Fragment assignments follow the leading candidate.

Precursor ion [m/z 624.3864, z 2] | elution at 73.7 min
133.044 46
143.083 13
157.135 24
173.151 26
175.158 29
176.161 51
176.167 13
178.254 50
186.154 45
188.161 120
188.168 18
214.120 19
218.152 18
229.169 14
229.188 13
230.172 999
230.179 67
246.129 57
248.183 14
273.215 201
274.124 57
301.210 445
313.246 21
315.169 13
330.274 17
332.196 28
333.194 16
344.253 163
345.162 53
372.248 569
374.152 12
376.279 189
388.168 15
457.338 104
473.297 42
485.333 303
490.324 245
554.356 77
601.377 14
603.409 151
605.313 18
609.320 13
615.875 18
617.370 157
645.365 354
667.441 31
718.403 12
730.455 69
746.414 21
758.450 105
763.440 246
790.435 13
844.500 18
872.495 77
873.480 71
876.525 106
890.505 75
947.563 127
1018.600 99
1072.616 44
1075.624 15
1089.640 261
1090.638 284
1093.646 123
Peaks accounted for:
intact tag	230.172
b2	372.248
b1	301.210
b4	645.365
b3	485.333
y4	763.440
y2	490.324
a1	273.215
y1	376.279
a2	344.253
a4	617.370
y3	603.409
y6	947.563
y5	876.525
b5	758.450
a3	457.338
b6	872.495
a5	730.455
IC[+57.0215] internal	274.124
IC[+57.0215]-CO internal	246.129
AIC[+57.0215] internal	345.162
Imm-C(cam)	133.044
y2-NH3	473.297
y4-NH3	746.414
precursor-NH3++	615.875
a6	844.500
C[+57.0215]IN internal	388.168
Possible sequences:
  [+229.1629]-AAIC[+57.0215]INK[+229.1629] - near certain
PTMs: a TMT 6/10/11-plex tag on the N-terminus, carbamidomethylation on C4 and a TMT 6/10/11-plex tag on K7; Formula: C49[13C]8H100N12[15N]2O14S; Backbone bonds with an ion: 6 of 6; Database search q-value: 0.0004; Source protein: Cobyrinic acid ac-diamide synthase (Dhaf_1984, B8FRA9); Protein's organism: Desulfitobacterium hafniense; Precursor neutral mass: 1246.758 Da; Stretches of unproven order: none

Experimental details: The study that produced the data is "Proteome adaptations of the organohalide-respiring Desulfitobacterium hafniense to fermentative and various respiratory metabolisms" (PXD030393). Organism(s): Desulfitobacterium hafniense DCB-2. Sample conditions: strain: DCB-2; material: cells; extract: OFF-Gel peptide fraction; fraction: 12. The protease used was trypsin. Spectra were recorded on Orbitrap Fusion Lumos using HCD fragmentation.